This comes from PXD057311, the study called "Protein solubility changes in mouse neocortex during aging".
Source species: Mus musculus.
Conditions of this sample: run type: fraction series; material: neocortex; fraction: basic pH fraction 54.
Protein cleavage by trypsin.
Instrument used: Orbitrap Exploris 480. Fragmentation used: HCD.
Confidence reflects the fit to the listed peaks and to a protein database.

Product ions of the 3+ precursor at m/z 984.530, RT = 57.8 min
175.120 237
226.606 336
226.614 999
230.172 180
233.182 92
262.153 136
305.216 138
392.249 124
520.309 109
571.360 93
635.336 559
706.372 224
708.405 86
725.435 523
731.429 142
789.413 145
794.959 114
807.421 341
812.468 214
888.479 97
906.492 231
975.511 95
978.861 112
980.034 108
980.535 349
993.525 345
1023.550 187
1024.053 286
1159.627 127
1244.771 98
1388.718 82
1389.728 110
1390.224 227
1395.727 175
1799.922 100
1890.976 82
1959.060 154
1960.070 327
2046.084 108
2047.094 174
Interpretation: [+304.2071]-SQDATVSPGSEQSEK[+304.2071]SPGPIVSR (confident)
Intensity explained: 64%; Cleavages seen: 14 of 22; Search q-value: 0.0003; Neutral mass: 2950.568 Da; Residues the ladder does not order: P8-E11, Q12-E14, P17-G18, P19-V21
Peaks accounted for:
635.336  b3
725.435  y7
993.525  b7
807.421  b5
1960.070  y16 M+1
1024.053  y17^2 M+1
175.120  y1
906.492  b6
706.372  b4
812.468  y8
1023.550  y17^2
2047.094  y17 M+1
1959.060  y16
789.413  b5-18
305.216  tag ion
262.153  y2
392.249  b1
794.959  y12^2
978.861  p-17^3
520.309  b2
2046.084  y17
980.034  y16^2
1244.771  y9
888.479  b6-18
975.511  b7-18
571.360  y5
708.405  y7-17